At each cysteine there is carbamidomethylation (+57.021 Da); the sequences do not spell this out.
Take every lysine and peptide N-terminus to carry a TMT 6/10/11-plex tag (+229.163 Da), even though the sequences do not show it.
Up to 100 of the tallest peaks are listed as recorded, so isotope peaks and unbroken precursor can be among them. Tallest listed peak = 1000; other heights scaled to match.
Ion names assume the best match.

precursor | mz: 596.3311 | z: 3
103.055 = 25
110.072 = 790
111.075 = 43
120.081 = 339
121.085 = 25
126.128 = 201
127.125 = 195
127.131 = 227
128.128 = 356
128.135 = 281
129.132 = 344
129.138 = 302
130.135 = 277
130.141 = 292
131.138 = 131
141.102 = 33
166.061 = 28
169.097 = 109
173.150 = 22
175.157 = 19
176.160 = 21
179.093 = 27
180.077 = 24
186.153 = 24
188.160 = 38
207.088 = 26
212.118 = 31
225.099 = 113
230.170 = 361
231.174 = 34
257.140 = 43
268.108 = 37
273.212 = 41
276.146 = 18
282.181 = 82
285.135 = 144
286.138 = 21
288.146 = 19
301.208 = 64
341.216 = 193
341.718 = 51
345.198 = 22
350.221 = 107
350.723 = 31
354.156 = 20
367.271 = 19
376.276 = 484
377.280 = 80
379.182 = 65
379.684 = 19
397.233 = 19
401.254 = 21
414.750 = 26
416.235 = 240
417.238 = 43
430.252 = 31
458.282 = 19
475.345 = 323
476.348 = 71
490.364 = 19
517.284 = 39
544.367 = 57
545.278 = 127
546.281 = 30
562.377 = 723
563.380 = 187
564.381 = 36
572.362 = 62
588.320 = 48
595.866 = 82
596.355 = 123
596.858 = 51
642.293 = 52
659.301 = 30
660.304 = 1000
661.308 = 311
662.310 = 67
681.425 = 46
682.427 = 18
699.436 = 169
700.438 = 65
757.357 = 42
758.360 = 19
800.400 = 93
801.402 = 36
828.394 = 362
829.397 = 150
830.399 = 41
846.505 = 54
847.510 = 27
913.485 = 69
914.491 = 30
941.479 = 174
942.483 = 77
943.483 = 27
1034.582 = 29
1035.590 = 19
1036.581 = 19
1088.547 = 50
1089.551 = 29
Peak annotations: 376.276 -> y1+ +K | 475.345 -> y2+ +V | 562.377 -> y3+ +S | 699.436 -> y4+ +H | 350.221 -> y4++ | 846.505 -> y5+ +F | 301.208 -> b1+ +A | 416.235 -> b2+ +D | 545.278 -> b3+ +E | 660.304 -> b4+ +D | 757.357 -> b5+ +P | 828.394 -> b6+ +A | 941.479 -> b7+ +L | 1088.547 -> b8+ +F | 544.367 -> y3-H2O+ | 681.425 -> y4-H2O+ | 341.216 -> y4-H2O++ | 414.750 -> y5-H2O++ | 642.293 -> b4-H2O+ | 273.212 -> a1+ | 517.284 -> a3+ | 800.400 -> a6+ | 913.485 -> a7+ | 141.102 -> int(PA-CO) | 169.097 -> int(PA) | 207.088 -> int(HS-H2O) | 225.099 -> int(HS) | 257.140 -> int(FH-CO) | 282.181 -> int(PAL) | 285.135 -> int(FH) | 110.072 -> H immonium | 120.081 -> F immonium | 230.170 -> intact tag | 126.128 -> reporter ion | 127.125 -> reporter ion | 127.131 -> reporter ion | 128.128 -> reporter ion | 128.135 -> reporter ion | 129.132 -> reporter ion | 129.138 -> reporter ion | 130.135 -> reporter ion | 130.141 -> reporter ion | 131.138 -> reporter ion | 111.075 -> H immonium isotope | 121.085 -> F immonium isotope | 231.174 -> intact tag isotope | 286.138 -> int(FH) isotope | 341.718 -> y4-H2O++ isotope | 350.723 -> y4++ isotope | 377.280 -> y1+ isotope | 417.238 -> b2+ isotope | 476.348 -> y2+ isotope | 546.281 -> b3+ isotope | 563.380 -> y3+ isotope | 564.381 -> y3+ 2nd isotope | 661.308 -> b4+ isotope | 662.310 -> b4+ 2nd isotope | 682.427 -> y4-H2O+ isotope | 700.438 -> y4+ isotope | 758.360 -> b5+ isotope | 801.402 -> a6+ isotope | 829.397 -> b6+ isotope | 830.399 -> b6+ 2nd isotope | 847.510 -> y5+ isotope | 914.491 -> a7+ isotope | 942.483 -> b7+ isotope | 943.483 -> b7+ 2nd isotope | 1089.551 -> b8+ isotope
Plausible peptides:
1) ADEDPALFHSVK (confident, 99%)
Mods: only the fixed ones
Monoisotopic mass: 1785.9667 Da
Precursor error: +2.7 ppm
Explained intensity: 91%
Protein match: Phosphatidylinositol transfer protein beta isoform (Pitpnb, P53811)
Taxon: Mus musculus
Observed mass: 1785.971 Da

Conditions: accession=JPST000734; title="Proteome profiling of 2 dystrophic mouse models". Taxon: Mus musculus. The sample: strain: C57BL/6 background; material: tibialis anterior muscle; health: mixed: healthy and Duchenne muscular dystrophy models; multiplexed genotypes: wild type, mdx, mdx52 (3 mice each); fraction: IEF fraction 48. Peptides were produced with trypsin as the protease. Spectra were acquired by HCD fragmentation; the instrument was Q Exactive.